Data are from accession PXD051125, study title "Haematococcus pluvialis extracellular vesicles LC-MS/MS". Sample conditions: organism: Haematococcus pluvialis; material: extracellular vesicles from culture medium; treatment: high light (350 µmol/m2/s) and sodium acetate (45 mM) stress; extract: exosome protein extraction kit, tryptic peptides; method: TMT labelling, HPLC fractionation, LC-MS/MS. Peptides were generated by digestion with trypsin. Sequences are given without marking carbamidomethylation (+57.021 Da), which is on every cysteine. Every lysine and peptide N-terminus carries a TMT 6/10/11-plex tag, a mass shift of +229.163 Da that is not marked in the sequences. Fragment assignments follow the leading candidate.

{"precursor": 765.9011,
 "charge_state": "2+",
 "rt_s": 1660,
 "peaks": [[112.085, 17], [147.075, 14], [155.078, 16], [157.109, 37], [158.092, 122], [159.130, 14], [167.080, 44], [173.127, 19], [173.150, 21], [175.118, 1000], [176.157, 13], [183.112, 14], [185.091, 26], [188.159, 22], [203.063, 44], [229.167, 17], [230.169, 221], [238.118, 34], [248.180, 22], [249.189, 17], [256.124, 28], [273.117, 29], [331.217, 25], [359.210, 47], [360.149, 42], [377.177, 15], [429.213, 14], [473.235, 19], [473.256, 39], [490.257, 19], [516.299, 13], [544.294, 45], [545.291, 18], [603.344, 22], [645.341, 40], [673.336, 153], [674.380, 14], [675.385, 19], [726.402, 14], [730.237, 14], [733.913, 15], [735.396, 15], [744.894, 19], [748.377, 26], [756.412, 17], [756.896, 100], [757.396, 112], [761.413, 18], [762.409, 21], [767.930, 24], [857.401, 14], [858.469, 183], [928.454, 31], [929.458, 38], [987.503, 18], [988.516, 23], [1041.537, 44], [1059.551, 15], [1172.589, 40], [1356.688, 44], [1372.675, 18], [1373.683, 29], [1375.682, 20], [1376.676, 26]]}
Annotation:
175.118,y1
377.177,y3
490.257,y4
603.344,y5
674.380,y6
761.413,y7
858.469,y8
987.503,y9
1172.589,y11
359.210,b1
473.256,b2
544.294,b3
673.336,b4
928.454,b7
1041.537,b8
1356.688,b11
157.109,y1-H2O
158.092,y1-NH3
273.117,y2-NH3
360.149,y3-NH3
473.235,y4-NH3
331.217,a1
516.299,a3
645.341,a4
756.896,precursor-H2O^2
757.396,precursor-NH3^2
167.080,internal PS-H2O
185.091,internal PS
112.085,imm R-NH3
230.169,cleaved tag
Matches:
1) ENAEPSALLSDR | 99%
Modified residues: only the fixed ones | Formula: C61[13C]4H108N17[15N]O24 | Calculated monoisotopic mass: 1529.7888 Da | Precursor error: -0.8 ppm | Intensity explained: 79% | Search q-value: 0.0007 | Protein: ABC transporter domain-containing protein (HaLaN_03816, A0A699Z0C8) | Protein positions: 457-468 | Precursor neutral mass: 1529.788 Da | Residues the ladder does not order: S10-D11